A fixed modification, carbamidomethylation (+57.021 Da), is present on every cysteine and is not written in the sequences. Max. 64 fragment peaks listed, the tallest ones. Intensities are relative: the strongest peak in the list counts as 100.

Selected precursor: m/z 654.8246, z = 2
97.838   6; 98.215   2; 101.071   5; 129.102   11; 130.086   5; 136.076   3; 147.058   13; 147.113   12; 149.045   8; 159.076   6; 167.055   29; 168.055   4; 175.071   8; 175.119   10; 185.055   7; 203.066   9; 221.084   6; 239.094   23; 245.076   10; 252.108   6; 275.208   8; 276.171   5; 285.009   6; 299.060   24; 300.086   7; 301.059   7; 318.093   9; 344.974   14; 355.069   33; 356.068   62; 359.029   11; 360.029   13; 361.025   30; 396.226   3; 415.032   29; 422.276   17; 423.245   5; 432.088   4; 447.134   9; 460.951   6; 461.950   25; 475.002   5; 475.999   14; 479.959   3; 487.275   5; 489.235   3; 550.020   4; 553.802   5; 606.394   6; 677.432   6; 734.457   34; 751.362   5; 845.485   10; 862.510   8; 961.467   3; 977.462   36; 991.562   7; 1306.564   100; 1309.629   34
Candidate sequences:
1. DSDEQGAAIFKK, probability 0.99
Mods: none | Elemental formula: C56H89N15O21 | Intensity explained: 24% | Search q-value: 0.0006 | Protein: Amino acid/amide ABC transporter substrate-binding protein, HAAT family (SAMN05444388_105126, A0A1M5NUA1) | Neutral mass: 1307.635 Da | Residues whose order the peaks leave open: D1-S2, A8-I9
Identified fragments:
147.11 y1+
275.21 y2+
422.28 y3+
606.39 y5+
677.43 y6+
734.46 y7+
862.51 y8+
991.56 y9+
553.80 y10++
203.07 b2+
318.09 b3+
447.13 b4+
129.10 y1-H2O+
130.09 y1-NH3+
845.49 y8-NH3+
423.25 y8-NH3++
487.28 y9-H2O++
185.06 b2-H2O+
300.09 b3-H2O+
175.07 a2+
101.07 immonium Q

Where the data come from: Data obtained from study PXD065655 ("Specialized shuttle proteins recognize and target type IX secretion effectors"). The sample under study is from Flavobacterium johnsoniae. Sample details: strain: CJ1827 (streptomycin-resistant derivative of ATCC 17061); material: cell lysate; medium: Casitone Yeast Extract (CYE); extract: anti-GFP co-immunoprecipitation after DSSO cross-linking. The peptides result from digestion with trypsin. Spectrometer: Q Exactive Plus. Where isotope peaks gave a fragment's charge, it was converted to its singly charged m/z.